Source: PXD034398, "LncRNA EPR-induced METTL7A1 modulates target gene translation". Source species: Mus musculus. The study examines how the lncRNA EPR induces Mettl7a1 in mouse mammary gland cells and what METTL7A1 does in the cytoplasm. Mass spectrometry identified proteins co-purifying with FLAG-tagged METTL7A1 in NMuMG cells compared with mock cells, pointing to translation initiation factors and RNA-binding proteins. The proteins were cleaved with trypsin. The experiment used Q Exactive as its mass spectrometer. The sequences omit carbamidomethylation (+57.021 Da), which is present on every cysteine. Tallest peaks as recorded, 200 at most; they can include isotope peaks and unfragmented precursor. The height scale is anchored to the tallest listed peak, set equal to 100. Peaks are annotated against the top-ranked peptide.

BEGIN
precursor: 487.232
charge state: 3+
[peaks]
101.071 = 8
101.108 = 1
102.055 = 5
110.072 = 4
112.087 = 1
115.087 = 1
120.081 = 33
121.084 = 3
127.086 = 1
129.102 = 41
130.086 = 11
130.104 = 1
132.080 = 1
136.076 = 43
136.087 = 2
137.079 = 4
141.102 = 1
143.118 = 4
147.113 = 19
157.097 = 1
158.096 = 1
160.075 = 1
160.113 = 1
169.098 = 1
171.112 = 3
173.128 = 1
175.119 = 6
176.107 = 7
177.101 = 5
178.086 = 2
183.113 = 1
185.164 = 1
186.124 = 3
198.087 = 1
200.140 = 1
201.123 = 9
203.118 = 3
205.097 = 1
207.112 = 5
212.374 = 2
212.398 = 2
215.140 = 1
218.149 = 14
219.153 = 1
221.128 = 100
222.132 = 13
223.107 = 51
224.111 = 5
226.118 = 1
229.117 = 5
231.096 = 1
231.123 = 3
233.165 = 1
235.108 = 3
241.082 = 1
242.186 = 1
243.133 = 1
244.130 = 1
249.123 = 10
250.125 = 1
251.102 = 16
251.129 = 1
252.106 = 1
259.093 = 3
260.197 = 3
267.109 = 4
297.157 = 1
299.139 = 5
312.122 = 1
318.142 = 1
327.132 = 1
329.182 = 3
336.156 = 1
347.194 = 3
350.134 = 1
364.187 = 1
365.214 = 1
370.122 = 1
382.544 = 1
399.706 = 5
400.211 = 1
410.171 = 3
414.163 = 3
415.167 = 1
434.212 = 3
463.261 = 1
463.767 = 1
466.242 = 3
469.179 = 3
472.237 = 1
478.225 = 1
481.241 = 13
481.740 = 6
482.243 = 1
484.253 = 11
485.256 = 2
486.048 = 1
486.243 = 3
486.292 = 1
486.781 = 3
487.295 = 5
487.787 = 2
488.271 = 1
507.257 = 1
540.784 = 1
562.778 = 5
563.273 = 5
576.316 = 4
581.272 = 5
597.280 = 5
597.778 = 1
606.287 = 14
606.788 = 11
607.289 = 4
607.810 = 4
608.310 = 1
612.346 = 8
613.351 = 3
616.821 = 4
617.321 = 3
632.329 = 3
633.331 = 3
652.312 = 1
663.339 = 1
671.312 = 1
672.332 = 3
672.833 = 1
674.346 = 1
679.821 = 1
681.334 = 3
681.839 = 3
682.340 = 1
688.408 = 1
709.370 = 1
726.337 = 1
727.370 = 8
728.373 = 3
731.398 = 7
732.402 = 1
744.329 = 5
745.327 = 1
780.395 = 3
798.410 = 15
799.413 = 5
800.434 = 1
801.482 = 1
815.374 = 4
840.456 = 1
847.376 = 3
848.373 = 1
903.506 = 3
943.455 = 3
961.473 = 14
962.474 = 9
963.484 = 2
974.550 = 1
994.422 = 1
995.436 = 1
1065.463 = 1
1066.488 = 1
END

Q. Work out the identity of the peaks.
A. 147.113 [y_1 +K], 218.149 [y_2 +A], 347.194 [y_3 +E], 484.253 [y_4 +H], 612.346 [y_5 +K], 727.370 [y_6 +D], 364.187 [y_6++], 798.410 [y_7 +A], 399.706 [y_7++], 961.473 [y_8 +Y], 481.241 [y_8++], 606.287 [y_10++ +SY], 679.821 [y_11++ +F], 249.123 [b_2 +TF], 336.156 [b_3 +S], 129.102 [y_1-H2O], 130.086 [y_1-NH3], 200.140 [y_2-H2O], 201.123 [y_2-NH3], 329.182 [y_3-H2O], 466.242 [y_4-H2O], 780.395 [y_7-H2O], 943.455 [y_8-H2O], 472.237 [y_8-H2O++], 597.280 [y_10-H2O++], 671.312 [y_11-NH3++], 318.142 [b_3-H2O], 221.128 [a_2], 207.112 [int FS-CO], 223.107 [int SY-CO], 235.108 [int FS], 244.130 [int DK], 251.102 [int SY], 267.109 [int HE], 299.139 [int YY-CO], 327.132 [int YY], 350.134 [int YAD], 414.163 [int SYY], 478.225 [int YADK], 101.108 [immonium K], 102.055 [immonium E], 110.072 [immonium H], 120.081 [immonium F], 136.076 [immonium Y], 121.084 [immonium F M+1], 130.104 [y_1-H2O M+1], 137.079 [immonium Y M+1], 219.153 [y_2 M+1], 222.132 [a_2 M+1], 224.111 [int SY-CO M+1], 250.125 [b_2 M+1], 252.106 [int SY M+1], 400.211 [y_7++ M+1], 415.167 [int SYY M+1], 481.740 [y_8++ M+1], 482.243 [y_8++ M+2], 485.256 [y_4 M+1], 597.778 [y_10-H2O++ M+1], 606.788 [y_10++ M+1], 607.289 [y_10++ M+2], 613.351 [y_5 M+1], 728.373 [y_6 M+1], 799.413 [y_7 M+1], 962.474 [y_8 M+1], 963.484 [y_8 M+2]

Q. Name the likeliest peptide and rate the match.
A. TFSYYADKHEAK (confidence 0.99)